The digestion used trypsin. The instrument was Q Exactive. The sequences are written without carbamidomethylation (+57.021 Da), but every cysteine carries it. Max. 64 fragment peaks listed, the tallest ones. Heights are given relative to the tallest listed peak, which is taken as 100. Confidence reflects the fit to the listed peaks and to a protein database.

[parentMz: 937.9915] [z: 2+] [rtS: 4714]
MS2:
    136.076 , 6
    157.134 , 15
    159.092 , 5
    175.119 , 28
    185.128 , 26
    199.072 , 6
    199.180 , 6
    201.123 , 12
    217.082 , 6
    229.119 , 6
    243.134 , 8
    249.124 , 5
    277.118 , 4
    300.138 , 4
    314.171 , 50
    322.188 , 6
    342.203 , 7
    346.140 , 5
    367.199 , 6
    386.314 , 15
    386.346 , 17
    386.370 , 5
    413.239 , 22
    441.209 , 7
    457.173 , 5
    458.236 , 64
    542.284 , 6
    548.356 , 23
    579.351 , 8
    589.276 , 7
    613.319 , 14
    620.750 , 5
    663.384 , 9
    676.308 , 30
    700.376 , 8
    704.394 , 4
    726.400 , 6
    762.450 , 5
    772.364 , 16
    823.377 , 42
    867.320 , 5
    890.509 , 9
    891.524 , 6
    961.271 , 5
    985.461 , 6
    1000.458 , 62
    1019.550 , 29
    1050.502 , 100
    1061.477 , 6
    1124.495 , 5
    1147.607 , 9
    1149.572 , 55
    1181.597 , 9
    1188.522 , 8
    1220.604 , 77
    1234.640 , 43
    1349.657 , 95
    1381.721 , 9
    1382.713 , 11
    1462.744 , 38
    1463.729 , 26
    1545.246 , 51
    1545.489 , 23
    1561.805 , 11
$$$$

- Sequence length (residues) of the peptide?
  17 residues.

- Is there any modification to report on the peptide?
  No reportable modification.

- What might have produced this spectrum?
  ALEVIEAVNLFSMPADR
How sure: 99%

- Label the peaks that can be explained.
  a2 (157.13) | y1 (175.12) | b2 (185.13) | internal EV-28 (201.12) | internal EV (229.12) | internal LE (243.13) | internal MPA (300.14) | b3 (314.17) | internal LEV (342.20) | b4 (413.24) | y4-17 (441.21) | y4 (458.24) | y5 (589.28) | y6 (676.31) | b7 (726.40) | y7 (823.38) | y9 (1050.50) | y10 (1149.57) | y11 (1220.60) | y12 (1349.66) | y13 (1462.74) | y14 (1561.81)

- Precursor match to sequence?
  That is an error of +4.1 ppm, since the calculated m/z is 937.9877.

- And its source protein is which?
  1-deoxy-D-xylulose 5-phosphate reductoisomerase (dxr, A0A0B7GUM0, Treponema phagedenis), residues 204 to 220.

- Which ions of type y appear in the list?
  y1, y4, y5, y6, y7, y9, y10, y11, y12, y13 and y14.

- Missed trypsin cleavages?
  None present.